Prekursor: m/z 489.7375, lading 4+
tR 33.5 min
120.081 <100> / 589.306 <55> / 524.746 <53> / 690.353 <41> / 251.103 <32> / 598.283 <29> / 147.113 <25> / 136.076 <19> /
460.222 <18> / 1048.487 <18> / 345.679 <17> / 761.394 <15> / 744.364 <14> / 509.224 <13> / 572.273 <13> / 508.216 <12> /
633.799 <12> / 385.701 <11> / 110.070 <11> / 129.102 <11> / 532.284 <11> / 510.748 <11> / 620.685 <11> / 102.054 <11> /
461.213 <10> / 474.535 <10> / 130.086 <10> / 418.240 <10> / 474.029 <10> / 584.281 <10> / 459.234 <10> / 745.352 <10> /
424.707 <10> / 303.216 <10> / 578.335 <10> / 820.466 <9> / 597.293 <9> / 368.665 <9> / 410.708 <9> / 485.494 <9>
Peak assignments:
  147.11 y1
  303.22 y2
  418.24 y3
  532.28 y4
  589.31 y5
  690.35 y6
  345.68 y6++
  761.39 y7
  424.71 b6++
  460.22 b7++
  1048.49 b8
  524.75 b8++
  598.28 b9++
  633.80 b10++
  129.10 y1-H2O
  130.09 y1-NH3
  744.36 y7-NH3
  251.10 a2
  102.05 Imm-E
  110.07 Imm-H
  120.08 Imm-F
  136.08 Imm-Y
First choice: DYHRYLAEFATGNDRK
ID confidence: 0.99
Modified residues: none; Molecular formula: C86H126N26O27; Calculated monoisotopic mass: 1954.9286 Da; Bond coverage: 10 of 15; From protein: 14-3-3 protein epsilon (YWHAE, P62258); Protein positions: 127-142; Residues the ladder does not order: D1-L6

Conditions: Taxon: Homo sapiens. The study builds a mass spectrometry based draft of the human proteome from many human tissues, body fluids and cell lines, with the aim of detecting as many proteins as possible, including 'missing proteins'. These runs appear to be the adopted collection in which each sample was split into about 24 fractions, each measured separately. Fragmentation by HCD.